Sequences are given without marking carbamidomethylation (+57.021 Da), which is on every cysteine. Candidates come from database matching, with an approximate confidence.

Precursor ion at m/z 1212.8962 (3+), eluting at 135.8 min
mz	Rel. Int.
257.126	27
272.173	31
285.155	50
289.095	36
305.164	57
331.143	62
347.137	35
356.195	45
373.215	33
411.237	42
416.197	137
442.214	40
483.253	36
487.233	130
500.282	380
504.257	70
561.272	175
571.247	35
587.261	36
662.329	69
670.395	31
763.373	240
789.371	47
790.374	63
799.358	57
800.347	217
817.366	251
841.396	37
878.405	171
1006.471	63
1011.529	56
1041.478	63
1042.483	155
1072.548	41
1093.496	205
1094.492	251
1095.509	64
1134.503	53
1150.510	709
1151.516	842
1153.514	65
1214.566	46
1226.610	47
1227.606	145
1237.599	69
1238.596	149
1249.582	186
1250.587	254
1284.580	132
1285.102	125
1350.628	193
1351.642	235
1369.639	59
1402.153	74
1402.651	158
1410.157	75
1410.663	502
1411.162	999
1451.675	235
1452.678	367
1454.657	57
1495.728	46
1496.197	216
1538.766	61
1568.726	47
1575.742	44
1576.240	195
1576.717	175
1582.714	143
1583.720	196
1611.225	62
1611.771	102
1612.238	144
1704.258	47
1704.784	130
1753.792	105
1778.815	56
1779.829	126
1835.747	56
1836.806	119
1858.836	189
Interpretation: MVGQACGLPGVRPGTSCEPVMTTVGSQDTTGPMTR picked at isotope +1
Assignment confidence: toss-up
Lower-ranked matches: n/a
Interpreted peaks: 504.257: y(4) | 561.272: y(5) +G | 662.329: y(6) +T | 763.373: y(7) +T | 878.405: y(8) +D | 1006.471: y(9) +Q | 1093.496: y(10) +S | 1150.510: y(11) +G | 1249.582: y(12) +V | 1350.628: y(13) +T | 1451.675: y(14) +T | 1582.714: y(15) +M | 841.396: y(16)^2 +V | 1410.157: y(27)^2 | 416.197: b(4) | 487.233: b(5) +A | 817.366: b(8) +CGL | 1226.610: b(12) | 799.358: b(8)-18 | 800.347: b(8)-17 | 789.371: a(8) | 257.126: int GQA | 285.155: int VGQ | 289.095: int ACG | 331.143: int CGL | 790.374: a(8) 13C | 1094.492: y(10) 13C | 1151.516: y(11) 13C | 1227.606: b(12) 13C | 1250.587: y(12) 13C | 1351.642: y(13) 13C | 1410.663: y(27)^2 13C | 1411.162: y(27)^2 13C2 | 1452.678: y(14) 13C | 1583.720: y(15) 13C

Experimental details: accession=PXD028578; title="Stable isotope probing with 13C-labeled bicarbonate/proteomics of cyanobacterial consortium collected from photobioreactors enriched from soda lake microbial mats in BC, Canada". Stable isotope probing with 13C-bicarbonate combined with metaproteomics was used to follow carbon transfer from the cyanobacterium Candidatus Phormidium alkaliphilum to heterotrophic members of an alkaliphilic soda-lake consortium. Cultures from a stirred photobioreactor received 2% 13C bicarbonate under a 16:8 h light:dark cycle. Samples were taken initially and at the end of each day and night over two days. Conditions of this sample: organism: cyanobacterial consortium (Candidatus Phormidium alkaliphilum with heterotrophic bacteria); material: cell pellet; treatment: 13C-bicarbonate (2% 13C); setting: stirred photobioreactor, 16:8 h light:dark. Peptides were produced with trypsin as the protease. Spectra were recorded on Q Exactive using HCD fragmentation.